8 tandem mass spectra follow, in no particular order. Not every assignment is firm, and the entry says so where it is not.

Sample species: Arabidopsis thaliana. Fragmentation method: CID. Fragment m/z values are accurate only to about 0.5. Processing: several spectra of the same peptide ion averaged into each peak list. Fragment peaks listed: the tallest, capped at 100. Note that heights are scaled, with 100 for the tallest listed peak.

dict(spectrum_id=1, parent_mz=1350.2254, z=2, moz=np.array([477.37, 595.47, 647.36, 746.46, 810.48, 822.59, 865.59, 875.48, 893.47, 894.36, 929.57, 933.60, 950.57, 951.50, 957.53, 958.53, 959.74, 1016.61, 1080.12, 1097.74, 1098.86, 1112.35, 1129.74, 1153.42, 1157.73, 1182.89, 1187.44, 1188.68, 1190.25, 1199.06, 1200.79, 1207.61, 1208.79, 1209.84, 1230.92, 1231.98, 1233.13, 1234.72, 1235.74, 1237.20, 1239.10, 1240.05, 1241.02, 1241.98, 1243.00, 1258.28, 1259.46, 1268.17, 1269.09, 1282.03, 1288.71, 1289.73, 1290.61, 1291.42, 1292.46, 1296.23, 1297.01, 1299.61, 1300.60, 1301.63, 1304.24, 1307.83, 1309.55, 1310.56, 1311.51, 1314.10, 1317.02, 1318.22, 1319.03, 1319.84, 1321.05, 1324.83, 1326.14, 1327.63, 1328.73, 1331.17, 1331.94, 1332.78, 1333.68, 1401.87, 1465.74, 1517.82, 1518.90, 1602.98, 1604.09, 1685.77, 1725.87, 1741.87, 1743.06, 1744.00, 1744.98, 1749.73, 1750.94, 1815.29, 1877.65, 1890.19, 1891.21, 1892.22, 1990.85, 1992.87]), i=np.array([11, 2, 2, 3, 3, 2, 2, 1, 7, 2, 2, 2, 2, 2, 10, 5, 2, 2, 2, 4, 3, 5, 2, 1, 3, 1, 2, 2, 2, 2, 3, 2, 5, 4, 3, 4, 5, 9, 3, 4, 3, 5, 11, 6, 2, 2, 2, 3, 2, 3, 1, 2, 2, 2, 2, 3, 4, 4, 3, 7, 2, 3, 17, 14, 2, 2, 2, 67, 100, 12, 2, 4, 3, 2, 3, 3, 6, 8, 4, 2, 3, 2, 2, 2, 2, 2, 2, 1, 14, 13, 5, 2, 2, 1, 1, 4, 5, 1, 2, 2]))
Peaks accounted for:
m/z 477.37: b2
m/z 595.47: y3
m/z 810.48: b5
m/z 822.59: y5
m/z 957.53: b6
m/z 958.53: b6 M+1
m/z 1097.74: y7
m/z 1098.86: y7 M+1
m/z 1112.35: y17²⁺
m/z 1234.72: y8
m/z 1235.74: y8 M+1
m/z 1324.83: a10
m/z 1465.74: b11
m/z 1602.98: b12
m/z 1604.09: b12 M+1
m/z 1743.06: y13
m/z 1744.00: y13 M+1
m/z 1890.19: y14
m/z 1891.21: y14 M+1
Best match: [+304.2054]-GDSM[+15.9949]VFPQGLLHFQLNSGK[+304.2054] 90%
PTMs: an iTRAQ 8-plex tag on the N-terminus, oxidation on M4 and an iTRAQ 8-plex tag on K19
Backbone bonds with an ion: 7 of 18
Residues the ladder does not order: G1-D2, S3-V5, P7-L11, F13-Q14, L15-N16, S17-K19

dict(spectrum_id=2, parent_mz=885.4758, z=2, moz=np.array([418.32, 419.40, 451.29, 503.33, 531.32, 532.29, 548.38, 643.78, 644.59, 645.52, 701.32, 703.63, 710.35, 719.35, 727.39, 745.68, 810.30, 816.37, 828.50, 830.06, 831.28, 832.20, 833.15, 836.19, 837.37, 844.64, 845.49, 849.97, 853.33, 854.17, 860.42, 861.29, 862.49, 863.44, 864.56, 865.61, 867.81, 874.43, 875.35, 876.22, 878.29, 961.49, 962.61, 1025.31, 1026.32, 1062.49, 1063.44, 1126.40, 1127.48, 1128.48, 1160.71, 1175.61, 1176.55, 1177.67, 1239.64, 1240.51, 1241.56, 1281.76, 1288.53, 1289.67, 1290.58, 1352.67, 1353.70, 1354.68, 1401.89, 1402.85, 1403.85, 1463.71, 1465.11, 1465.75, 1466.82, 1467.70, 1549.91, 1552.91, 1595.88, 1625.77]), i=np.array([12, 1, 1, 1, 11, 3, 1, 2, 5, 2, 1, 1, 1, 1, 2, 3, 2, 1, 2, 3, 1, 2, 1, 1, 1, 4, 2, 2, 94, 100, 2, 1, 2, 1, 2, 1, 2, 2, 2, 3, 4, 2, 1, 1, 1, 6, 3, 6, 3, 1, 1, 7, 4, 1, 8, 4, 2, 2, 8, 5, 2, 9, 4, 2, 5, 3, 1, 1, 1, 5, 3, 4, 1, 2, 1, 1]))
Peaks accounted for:
m/z 418.32: b1
m/z 419.40: b1 M+1
m/z 531.32: b2
m/z 532.29: b2 M+1
m/z 644.59: b3
m/z 645.52: b3 M+1
m/z 745.68: b4
m/z 860.42: y8-H2O
m/z 861.29: y8-H2O M+1
m/z 878.29: y8
m/z 1126.40: y10
m/z 1127.48: y10 M+1
m/z 1239.64: y11
m/z 1240.51: y11 M+1
m/z 1352.67: y12
m/z 1353.70: y12 M+1
Best match: [+304.2054]-LIITM[+15.9949]PASMSTER 90%
PTMs: an iTRAQ 8-plex tag on the N-terminus and oxidation on M5
Backbone bonds with an ion: 5 of 12
Residues the ladder does not order: P6-R13

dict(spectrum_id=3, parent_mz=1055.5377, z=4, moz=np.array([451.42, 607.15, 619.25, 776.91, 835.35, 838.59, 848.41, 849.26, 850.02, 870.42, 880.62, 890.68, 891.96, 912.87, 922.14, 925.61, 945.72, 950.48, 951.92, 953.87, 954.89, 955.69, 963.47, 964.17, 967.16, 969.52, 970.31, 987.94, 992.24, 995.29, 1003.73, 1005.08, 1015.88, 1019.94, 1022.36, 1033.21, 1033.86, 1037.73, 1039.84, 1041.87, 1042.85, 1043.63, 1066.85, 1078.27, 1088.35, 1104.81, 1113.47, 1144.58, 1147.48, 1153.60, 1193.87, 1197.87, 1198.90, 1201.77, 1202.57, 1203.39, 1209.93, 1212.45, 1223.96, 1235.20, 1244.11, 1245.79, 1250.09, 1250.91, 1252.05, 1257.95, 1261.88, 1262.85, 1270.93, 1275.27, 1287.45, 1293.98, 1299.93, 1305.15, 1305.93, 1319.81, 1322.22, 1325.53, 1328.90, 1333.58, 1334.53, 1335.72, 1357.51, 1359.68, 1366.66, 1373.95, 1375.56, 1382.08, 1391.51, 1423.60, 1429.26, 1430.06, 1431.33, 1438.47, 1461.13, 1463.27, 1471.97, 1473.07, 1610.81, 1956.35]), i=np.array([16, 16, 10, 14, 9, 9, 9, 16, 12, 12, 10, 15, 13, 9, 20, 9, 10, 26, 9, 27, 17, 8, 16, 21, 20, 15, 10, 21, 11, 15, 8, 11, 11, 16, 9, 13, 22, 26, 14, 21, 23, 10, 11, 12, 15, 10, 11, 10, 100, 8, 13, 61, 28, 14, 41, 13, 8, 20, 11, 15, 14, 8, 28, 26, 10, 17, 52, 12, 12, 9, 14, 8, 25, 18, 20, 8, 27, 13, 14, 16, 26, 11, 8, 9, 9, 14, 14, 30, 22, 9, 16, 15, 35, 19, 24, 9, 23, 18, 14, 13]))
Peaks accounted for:
m/z 451.42: y1
m/z 838.59: y5
m/z 849.26: b5
m/z 950.48: b6
m/z 1104.81: b19²⁺
m/z 1113.47: b7
m/z 1147.48: y18²⁺
m/z 1197.87: y19²⁺
m/z 1202.57: b21-H2O²⁺
m/z 1212.45: b8
m/z 1261.88: y21²⁺
m/z 1305.93: y22²⁺
m/z 1334.53: y23²⁺
m/z 1382.08: y24-H2O²⁺
m/z 1391.51: y24²⁺
Best match: [+304.2054]-ENDEGTYVLLNGSGATPQGNVPFLDLFDINTGN[+0.9840]K[+304.2054] 45%; else [+304.2054]-ENDEGTYVLLNGSGATPQGNVPFLDLFDIN[+0.9840]TGNK[+304.2054] 40%; else other 15%

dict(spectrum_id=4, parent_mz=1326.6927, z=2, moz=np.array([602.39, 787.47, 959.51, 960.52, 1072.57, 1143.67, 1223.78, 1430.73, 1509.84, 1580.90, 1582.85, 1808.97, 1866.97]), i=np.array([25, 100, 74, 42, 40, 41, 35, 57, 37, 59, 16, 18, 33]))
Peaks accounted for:
m/z 602.39: y6
m/z 787.47: y8
m/z 959.51: y10
m/z 960.52: y10 M+1
m/z 1072.57: y11
m/z 1143.67: y12
m/z 1430.73: y15
m/z 1509.84: b11
m/z 1580.90: b12
Best match: [+304.2054]-VQLAETYLSQ[+0.9840]AALGDANADAIGR 50%; else [+304.2054]-VQ[+0.9840]LAETYLSQAALGDANADAIGR 40%

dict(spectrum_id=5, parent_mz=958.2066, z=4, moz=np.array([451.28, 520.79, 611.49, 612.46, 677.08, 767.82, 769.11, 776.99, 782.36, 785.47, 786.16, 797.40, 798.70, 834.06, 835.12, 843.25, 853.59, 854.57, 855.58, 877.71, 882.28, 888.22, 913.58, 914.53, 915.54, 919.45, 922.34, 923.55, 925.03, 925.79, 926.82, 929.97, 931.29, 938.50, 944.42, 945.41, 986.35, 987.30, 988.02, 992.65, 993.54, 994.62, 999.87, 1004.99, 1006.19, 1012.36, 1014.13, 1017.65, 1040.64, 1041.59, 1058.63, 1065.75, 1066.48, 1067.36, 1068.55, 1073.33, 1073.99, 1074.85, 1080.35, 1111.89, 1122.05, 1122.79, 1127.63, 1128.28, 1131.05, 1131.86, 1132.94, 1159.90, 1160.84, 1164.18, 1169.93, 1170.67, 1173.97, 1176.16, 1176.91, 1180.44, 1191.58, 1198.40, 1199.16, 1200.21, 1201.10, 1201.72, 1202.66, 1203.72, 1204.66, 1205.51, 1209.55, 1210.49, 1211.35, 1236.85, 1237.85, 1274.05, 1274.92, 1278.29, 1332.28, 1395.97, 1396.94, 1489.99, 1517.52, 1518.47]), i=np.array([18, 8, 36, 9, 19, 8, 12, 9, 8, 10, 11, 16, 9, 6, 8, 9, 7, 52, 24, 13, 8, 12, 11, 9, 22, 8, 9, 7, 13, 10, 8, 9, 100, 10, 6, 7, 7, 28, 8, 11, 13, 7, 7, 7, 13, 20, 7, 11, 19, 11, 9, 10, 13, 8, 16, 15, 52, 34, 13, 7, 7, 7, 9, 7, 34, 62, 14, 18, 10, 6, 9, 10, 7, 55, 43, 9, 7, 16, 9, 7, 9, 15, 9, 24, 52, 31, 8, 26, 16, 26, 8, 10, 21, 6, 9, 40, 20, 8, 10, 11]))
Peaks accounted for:
m/z 451.28: y1
m/z 520.79: y5²⁺
m/z 611.49: y2
m/z 612.46: y2 M+1
m/z 797.40: y3
m/z 854.57: y4
m/z 855.58: y4 M+1
m/z 986.35: y22³⁺
m/z 1040.64: y5
m/z 1041.59: y5 M+1
m/z 1073.99: b16²⁺
m/z 1131.05: b17²⁺
m/z 1159.90: b18²⁺ or b8
m/z 1210.49: b19²⁺
m/z 1395.97: b22²⁺
m/z 1517.52: b24²⁺
Best match: [+304.2054]-DPTQQTAIDN[+0.9840]FMVHELDGTQNEWGWC[+57.0215]K[+304.2054] 35%; else [+304.2054]-DPTQQ[+0.9840]TAIDNFMVHELDGTQNEWGWC[+57.0215]K[+304.2054] 25%; else [+304.2054]-DPTQ[+0.9840]QTAIDNFMVHELDGTQNEWGWC[+57.0215]K[+304.2054] 25%; else [+304.2054]-DPTQQTAIDNFMVHELDGTQ[+0.9840]NEWGWC[+57.0215]K[+304.2054] 10%

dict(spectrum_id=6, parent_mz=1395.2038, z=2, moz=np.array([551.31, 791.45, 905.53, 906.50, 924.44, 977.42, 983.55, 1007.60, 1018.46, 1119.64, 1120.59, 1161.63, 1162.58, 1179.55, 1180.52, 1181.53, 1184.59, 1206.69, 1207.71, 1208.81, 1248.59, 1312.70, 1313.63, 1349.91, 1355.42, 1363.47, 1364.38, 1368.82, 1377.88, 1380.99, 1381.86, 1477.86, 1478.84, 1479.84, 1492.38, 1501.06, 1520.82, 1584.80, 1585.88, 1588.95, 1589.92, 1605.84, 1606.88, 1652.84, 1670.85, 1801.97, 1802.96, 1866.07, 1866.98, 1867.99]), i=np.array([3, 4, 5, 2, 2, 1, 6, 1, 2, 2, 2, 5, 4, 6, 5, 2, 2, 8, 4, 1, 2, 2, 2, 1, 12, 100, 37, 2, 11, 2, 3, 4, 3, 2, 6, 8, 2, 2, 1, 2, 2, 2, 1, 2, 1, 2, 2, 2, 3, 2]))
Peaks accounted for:
m/z 551.31: b2-H2O
m/z 905.53: y8
m/z 924.44: b5
m/z 1119.64: y10
m/z 1184.59: b7
m/z 1206.69: y11
m/z 1207.71: y11 M+1
m/z 1312.70: b8
m/z 1313.63: b8 M+1
m/z 1477.86: y14
m/z 1478.84: y14 M+1
m/z 1588.95: y15-NH3
m/z 1589.92: y15-NH3 M+1
m/z 1652.84: b12-H2O
m/z 1670.85: b12
m/z 1866.07: y17
m/z 1866.98: b14-H2O
Best match: [+304.2054]-TYPEEM[+15.9949]IQTGISTIDVMNSIAR 90%
PTMs: an iTRAQ 8-plex tag on the N-terminus and oxidation on M6
Backbone bonds with an ion: 6 of 21
Residues the ladder does not order: T1-E5, M6-I7, T9-I11, T13-I14, D15-R22

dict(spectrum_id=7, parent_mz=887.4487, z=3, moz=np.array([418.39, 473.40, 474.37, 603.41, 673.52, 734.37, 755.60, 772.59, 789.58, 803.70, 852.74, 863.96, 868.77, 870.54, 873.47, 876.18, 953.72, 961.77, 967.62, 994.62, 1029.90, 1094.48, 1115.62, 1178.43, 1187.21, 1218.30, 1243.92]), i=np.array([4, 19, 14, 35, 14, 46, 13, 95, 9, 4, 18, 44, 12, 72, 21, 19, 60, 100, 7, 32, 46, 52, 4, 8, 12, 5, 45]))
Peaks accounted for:
m/z 473.40: y4
m/z 603.41: b3-H2O
m/z 673.52: y6
m/z 734.37: b4
m/z 873.47: b13²⁺
m/z 994.62: b15²⁺
m/z 1029.90: b16²⁺
m/z 1094.48: b17²⁺
m/z 1178.43: b19-H2O²⁺
m/z 1187.21: b19²⁺
m/z 1243.92: b20²⁺
Best match: [+304.2054]-NSDIDPQEAQ[+0.9840]QTLEIAEANLR 20%; else [+304.2054]-NSDIDPQ[+0.9840]EAQQTLEIAEANLR 20%; else [+304.2054]-NSDIDPQEAQQ[+0.9840]TLEIAEANLR 20%; else other 40%

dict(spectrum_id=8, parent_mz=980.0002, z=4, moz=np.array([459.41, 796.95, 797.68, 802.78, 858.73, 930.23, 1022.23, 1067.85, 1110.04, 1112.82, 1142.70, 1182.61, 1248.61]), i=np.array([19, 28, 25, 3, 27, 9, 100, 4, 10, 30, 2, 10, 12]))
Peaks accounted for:
m/z 459.41: y4
m/z 796.95: y15²⁺
m/z 858.73: b13²⁺
m/z 1022.23: b16-H2O²⁺
m/z 1112.82: b17²⁺
m/z 1182.61: b19-H2O²⁺
Best match: [+304.2054]-QSQSAPLTVEEQIMTIYTGTN[+0.9840]GYLDGLEIGQVR 40%; else [+304.2054]-Q[+0.9840]SQSAPLTVEEQIMTIYTGTNGYLDGLEIGQVR 5%; else [+304.2054]-QSQ[+0.9840]SAPLTVEEQIMTIYTGTNGYLDGLEIGQVR 5%; else [+304.2054]-QSQSAPLTVEEQ[+0.9840]IMTIYTGTNGYLDGLEIGQVR 5%; else other 45%